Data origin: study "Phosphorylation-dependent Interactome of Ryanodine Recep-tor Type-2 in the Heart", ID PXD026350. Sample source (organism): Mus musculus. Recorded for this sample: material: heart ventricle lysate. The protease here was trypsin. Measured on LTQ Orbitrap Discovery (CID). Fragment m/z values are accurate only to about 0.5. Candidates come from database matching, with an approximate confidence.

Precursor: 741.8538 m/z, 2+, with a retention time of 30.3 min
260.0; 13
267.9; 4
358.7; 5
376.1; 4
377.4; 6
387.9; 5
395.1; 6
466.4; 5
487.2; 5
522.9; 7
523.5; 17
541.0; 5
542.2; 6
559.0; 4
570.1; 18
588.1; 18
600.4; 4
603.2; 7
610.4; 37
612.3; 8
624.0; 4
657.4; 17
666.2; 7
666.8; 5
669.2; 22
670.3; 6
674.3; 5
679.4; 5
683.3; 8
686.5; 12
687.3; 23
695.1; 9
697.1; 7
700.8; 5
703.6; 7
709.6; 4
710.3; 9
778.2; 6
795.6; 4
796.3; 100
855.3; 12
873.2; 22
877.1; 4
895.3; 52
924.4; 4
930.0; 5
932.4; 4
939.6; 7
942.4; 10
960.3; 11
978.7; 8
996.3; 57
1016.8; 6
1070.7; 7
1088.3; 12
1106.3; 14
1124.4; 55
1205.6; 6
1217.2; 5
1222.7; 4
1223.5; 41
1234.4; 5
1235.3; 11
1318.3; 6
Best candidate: VC[Carbamidomethyl]VQTVE[Carbamidomethyl]SGAM[Oxidation]TK
P(correct): 0.90
Next best: -
Mods: carbamidomethylation on C2, carbamidomethylation on E7 and oxidation on M11 | Calculated monoisotopic mass: 1481.6854 Da | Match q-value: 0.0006 | Protein match: Isocitrate dehydrogenase [NADP], mitochondrial (Idh2, P54071) | Taxon: Mus musculus | Order not shown by the fragments: V1-C2, G9-A10, T12-K13
Labelled peaks:
b2 260.0
y3 395.1
b4 487.2
b5-H2O 570.1
b5 588.1
y6 610.4
y11^2 612.3
b6-H2O 669.2
b6 687.3
y7-H2O 778.2
y7 796.3
b7-H2O 855.3
b7 873.2
y8 895.3
a8 932.4
b8-H2O 942.4
b8 960.3
y9 996.3
b10 1088.3
y10-H2O 1106.3
y10 1124.4
y11-H2O 1205.6
y11 1223.5
b11 1235.3